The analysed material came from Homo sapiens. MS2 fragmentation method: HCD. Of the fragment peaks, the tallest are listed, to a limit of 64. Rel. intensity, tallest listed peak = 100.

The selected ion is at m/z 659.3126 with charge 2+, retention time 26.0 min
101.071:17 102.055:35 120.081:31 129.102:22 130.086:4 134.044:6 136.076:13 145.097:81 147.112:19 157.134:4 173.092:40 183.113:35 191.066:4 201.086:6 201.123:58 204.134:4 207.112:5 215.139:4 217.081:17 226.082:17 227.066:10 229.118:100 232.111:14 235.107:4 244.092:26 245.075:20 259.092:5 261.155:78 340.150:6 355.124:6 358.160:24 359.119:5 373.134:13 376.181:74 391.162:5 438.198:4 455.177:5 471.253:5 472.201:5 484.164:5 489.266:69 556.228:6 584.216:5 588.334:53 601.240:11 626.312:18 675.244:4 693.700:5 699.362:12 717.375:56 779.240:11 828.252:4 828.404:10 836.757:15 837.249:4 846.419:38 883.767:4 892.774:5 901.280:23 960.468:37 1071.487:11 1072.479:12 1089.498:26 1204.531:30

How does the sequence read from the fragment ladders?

Precursor m/z 659.3126, charge 2+, neutral mass 1316.611 Da.

For the y series, read from the C-terminus and start from water plus a proton (19.018):
y1 147.112: +128.094 = K
y2 204.134: +57.022 = G
y3 261.155: +57.021 = G
y4 376.181: +115.026 = D
y5 489.266: +113.085 = L/I
y6 588.334: +99.068 = V
y7 717.375: +129.041 = E
y8 846.419: +129.044 = E
y9 960.468: +114.049 = N
y10 1089.498: +129.030 = E
y11 1204.531: +115.033 = D
Gap between the last y ion and the whole peptide (MH+): 113.09 = L/I

b-ion ladder, read starting at the N-terminus, from a single proton (1.007):
b2 229.118: +228.111 = possibly D + L/I, or E + V, or M + P (order not shown)
b3 358.160: +129.042 = E
b4 472.201: +114.041 = N
b5 601.240: +129.039 = E

Answer: the peptide is LDENEEVIDGGK, with calculated mass 1316.610 Da. The mass differences alone cannot distinguish L from I.

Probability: 0.99
Annotated peaks: [(102.055, "Imm-E"), (129.102, "y(1)-H2O"), (130.086, "y(1)-NH3"), (147.112, "y(1)"), (201.123, "a(2)"), (204.134, "y(2)"), (217.081, "internal DE-CO"), (226.082, "internal EN-H2O"), (227.066, "internal DE-H2O"), (229.118, "b(2)"), (244.092, "internal EN"), (245.075, "internal DE"), (259.092, "internal EE"), (261.155, "y(3)"), (340.150, "b(3)-H2O"), (355.124, "internal ENE-H2O"), (358.160, "b(3)"), (359.119, "internal DEN"), (373.134, "internal ENE"), (376.181, "y(4)"), (455.177, "b(4)-NH3"), (471.253, "y(5)-H2O"), (472.201, "b(4)"), (489.266, "y(5)"), (584.216, "b(5)-NH3"), (588.334, "y(6)"), (601.240, "b(5)"), (699.362, "y(7)-H2O"), (717.375, "y(7)"), (828.404, "y(8)-H2O"), (846.419, "y(8)"), (960.468, "y(9)"), (1071.487, "y(10)-H2O"), (1072.479, "y(10)-NH3"), (1089.498, "y(10)"), (1204.531, "y(11)")]